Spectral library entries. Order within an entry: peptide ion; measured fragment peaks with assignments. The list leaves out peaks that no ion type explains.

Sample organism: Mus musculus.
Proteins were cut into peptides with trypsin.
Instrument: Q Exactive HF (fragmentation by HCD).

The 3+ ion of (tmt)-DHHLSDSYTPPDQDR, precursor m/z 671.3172
136.0759 | 16% "imm Y"
158.0927 | 7% "y1-NH3"
175.1192 | 43% "y1"
203.0667 | 2% "internal SD"
223.1557 | 8% "internal HL-CO"
230.1705 | 16% "cleaved tag"
244.0931 | 3% "internal DQ"
247.1303 | 2% "internal HH-CO"
251.1504 | 8% "internal HL"
275.1254 | 3% "internal HH"
290.0982 | 3% "internal SDS"
290.1459 | 3% "y2"
310.1401 | 8% "internal PPD"
310.1613 | 28% "b3++"
345.1970 | 45% "b1"
364.1720 | 3% "y6++"
366.7039 | 2% "b4++"
401.2144 | 3% "b5-H2O++"
418.2046 | 41% "y3"
453.2100 | 2% "internal HLSD"
454.2615 | 28% "a2"
456.1730 | 3% "internal PDQD"
458.7272 | 2% "b6-H2O++"
464.2465 | 7% "b2-H2O"
467.7332 | 6% "b6++"
482.2563 | 100% "b2"
511.2483 | 2% "b7++"
516.2056 | 2% "y4-NH3"
533.2311 | 7% "y4"
553.2244 | 6% "internal PPDQD"
591.3212 | 16% "a3"
613.2587 | 3% "y5-NH3"
619.3154 | 30% "b3"
630.2847 | 29% "y5"
709.3247 | 2% "y6-H2O"
710.3090 | 11% "y6-NH3"
727.3374 | 36% "y6"
732.3993 | 3% "b4"
828.3835 | 8% "y7"
1078.4801 | 5% "y9"
1280.5399 | 2% "y11"
Confidence: 99%

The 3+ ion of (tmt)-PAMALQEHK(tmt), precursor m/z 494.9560
230.1706 | 86% "cleaved tag"
240.0979 | 2% "internal QE-H2O"
242.1502 | 4% "internal LQ"
249.0984 | 8% "internal EH-H2O"
257.1711 | 18% "y2++"
258.1089 | 2% "internal QE"
267.1090 | 5% "internal EH"
312.6872 | 5% "y3-H2O++"
359.2496 | 2% "y1-NH3"
370.2651 | 8% "a2"
376.2758 | 74% "y1"
377.2083 | 4% "y4-NH3++"
398.2602 | 58% "b2"
501.3064 | 13% "a3"
513.3353 | 39% "y2"
529.3011 | 93% "b3"
572.3433 | 19% "a4"
600.3384 | 100% "b4"
624.3676 | 10% "y3-H2O"
642.3782 | 14% "y3"
685.4271 | 7% "a5"
713.4229 | 22% "b5"
752.4258 | 2% "y4-H2O"
753.4112 | 11% "y4-NH3"
770.4359 | 5% "y4"
841.4836 | 6% "b6"
883.5204 | 2% "y5"
954.5562 | 2% "y6"
Confidence: 99%

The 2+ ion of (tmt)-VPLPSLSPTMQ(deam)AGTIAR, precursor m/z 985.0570
175.1190 | 8% "y1"
229.1297 | 2% "y2-NH3"
230.1703 | 100% "cleaved tag"
280.1656 | 5% "internal LPS-H2O"
298.1762 | 2% "internal LPS"
301.2434 | 40% "a1"
329.2380 | 34% "b1"
385.2079 | 4% "internal PSLS"
426.2911 | 7% "b2"
459.1910 | 2% "internal PTMQ(deam)"
511.3800 | 3% "a3"
517.3099 | 2% "y5"
530.2275 | 1% "internal PTMQ(deam)A"
539.3754 | 6% "b3"
588.3461 | 10% "y6"
717.3904 | 2% "y7"
848.4296 | 1% "y8"
923.5761 | 1% "b7"
1046.5289 | 6% "y10"
1133.5629 | 3% "y11"
1134.5643 | 4% "y11 isotope"
1333.6803 | 2% "y13"
1334.6785 | 3% "y13 isotope"
1430.7291 | 4% "y14"
1623.8545 | 2% "y16-NH3"
1640.8674 | 6% "y16"
Confidence: 99%

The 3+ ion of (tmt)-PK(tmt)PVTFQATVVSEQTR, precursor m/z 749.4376
120.0811 | 25% "imm F"
158.0924 | 13% "y1-NH3"
175.1192 | 37% "y1"
230.1704 | 100% "cleaved tag"
259.1399 | 5% "y2-NH3"
276.1665 | 5% "y2"
301.1510 | 4% "internal QAT"
404.2254 | 17% "y3"
440.8044 | 7% "b4++"
448.2208 | 4% "internal TFQA"
491.3286 | 7% "b5++"
564.8633 | 7% "b6++"
620.3005 | 24% "y5"
684.4805 | 5% "b2"
719.3681 | 23% "y6"
818.4355 | 17% "y7"
919.4847 | 9% "y8"
981.6509 | 6% "b5"
990.5250 | 28% "y9"
1101.5551 | 6% "y10-NH3"
1118.5800 | 6% "y10"
1265.6453 | 7% "y11"
1562.8109 | 16% "y14"
Confidence: 99%

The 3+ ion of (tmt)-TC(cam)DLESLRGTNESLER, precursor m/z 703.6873
133.0432 | 11% "imm C(cam)"
158.0926 | 13% "y1-NH3"
175.1190 | 100% "y1"
230.1703 | 78% "cleaved tag"
287.1349 | 6% "y2-NH3"
303.2229 | 5% "a1"
304.1615 | 4% "y2"
331.2176 | 15% "b1"
389.1489 | 5% "internal C(cam)DL"
491.2492 | 12% "b2"
504.2773 | 25% "y4"
606.2754 | 96% "b3"
631.3276 | 14% "b9++"
633.3196 | 13% "y5"
719.3613 | 28% "b4"
738.8692 | 5% "b11++"
747.3629 | 6% "y6"
752.3931 | 19% "y13++"
803.3889 | 12% "b12++"
820.4070 | 4% "a5"
848.4042 | 34% "b5"
905.4320 | 31% "y8"
935.4346 | 17% "b6"
1044.5050 | 12% "y9-NH3"
1157.5902 | 10% "y10-NH3"
1244.6210 | 11% "b9-NH3"
1373.6609 | 6% "y12-NH3"
Confidence: 99%